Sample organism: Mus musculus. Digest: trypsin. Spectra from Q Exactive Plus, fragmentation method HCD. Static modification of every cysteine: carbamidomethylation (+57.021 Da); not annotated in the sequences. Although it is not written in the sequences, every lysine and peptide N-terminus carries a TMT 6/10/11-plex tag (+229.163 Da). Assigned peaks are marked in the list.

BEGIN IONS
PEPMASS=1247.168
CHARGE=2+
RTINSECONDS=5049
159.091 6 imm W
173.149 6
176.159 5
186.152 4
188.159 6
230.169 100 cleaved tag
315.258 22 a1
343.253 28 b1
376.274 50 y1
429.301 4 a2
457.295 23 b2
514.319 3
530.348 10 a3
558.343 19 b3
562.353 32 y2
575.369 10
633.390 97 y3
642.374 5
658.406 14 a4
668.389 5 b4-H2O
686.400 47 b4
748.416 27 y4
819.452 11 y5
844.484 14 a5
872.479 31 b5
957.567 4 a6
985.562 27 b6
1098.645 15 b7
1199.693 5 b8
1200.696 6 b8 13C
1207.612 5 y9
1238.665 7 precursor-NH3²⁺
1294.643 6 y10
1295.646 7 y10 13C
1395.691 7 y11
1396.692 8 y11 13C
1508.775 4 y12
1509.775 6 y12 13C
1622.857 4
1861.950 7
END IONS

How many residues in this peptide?
18 residues in total.

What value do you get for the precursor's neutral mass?
2492.321 Da, calculated as (m/z − 1.00728) × 2.

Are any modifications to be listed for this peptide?
Yep: deamidation on N15.

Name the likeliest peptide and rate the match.
INTQWLLTSGTTEAN[Deamidated]AWK
Chance of being right: 0.99